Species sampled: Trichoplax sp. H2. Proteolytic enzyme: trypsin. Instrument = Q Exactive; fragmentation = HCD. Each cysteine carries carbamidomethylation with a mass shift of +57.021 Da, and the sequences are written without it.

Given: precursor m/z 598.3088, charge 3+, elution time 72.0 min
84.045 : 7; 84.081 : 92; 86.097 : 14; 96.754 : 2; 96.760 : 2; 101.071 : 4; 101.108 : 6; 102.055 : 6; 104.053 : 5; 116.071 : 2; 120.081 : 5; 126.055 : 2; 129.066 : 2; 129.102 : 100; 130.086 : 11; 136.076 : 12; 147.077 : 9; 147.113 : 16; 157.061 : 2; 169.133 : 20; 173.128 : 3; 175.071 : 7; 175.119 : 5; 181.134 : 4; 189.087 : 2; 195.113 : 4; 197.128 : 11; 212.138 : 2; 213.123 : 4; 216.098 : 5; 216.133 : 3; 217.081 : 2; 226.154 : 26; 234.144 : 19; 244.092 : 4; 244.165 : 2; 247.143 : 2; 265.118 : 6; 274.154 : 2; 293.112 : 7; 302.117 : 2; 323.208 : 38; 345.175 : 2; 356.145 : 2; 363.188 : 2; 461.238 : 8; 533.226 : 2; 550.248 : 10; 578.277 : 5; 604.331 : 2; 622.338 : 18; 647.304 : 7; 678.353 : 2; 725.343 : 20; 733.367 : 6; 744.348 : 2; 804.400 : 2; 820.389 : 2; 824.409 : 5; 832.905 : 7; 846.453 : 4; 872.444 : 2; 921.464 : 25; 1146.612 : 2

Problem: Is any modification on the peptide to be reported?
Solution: No, none to report.

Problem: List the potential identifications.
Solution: {"KYEEPPKPVFSQESK": "99%"}

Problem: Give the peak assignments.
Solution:
y1: 147.113
y2: 234.144
y3: 363.188
y5: 578.277
y6: 725.343
y7: 824.409
y8: 921.464
y8++: 461.238
y10: 1146.612
y11++: 622.338
y14++: 832.905
b4: 550.248
b5: 647.304
b6: 744.348
b7: 872.444
y1-H2O: 129.102
y1-NH3: 130.086
y2-H2O: 216.133
y3-H2O: 345.175
y12-NH3++: 678.353
b2-H2O: 274.154
b4-NH3: 533.226
a1: 101.108
int PPK: 323.208
int EEP: 356.145
imm. E-H2O: 84.045
imm. K-NH3: 84.081
imm. Q: 101.071
imm. E: 102.055
imm. F: 120.081
imm. Y: 136.076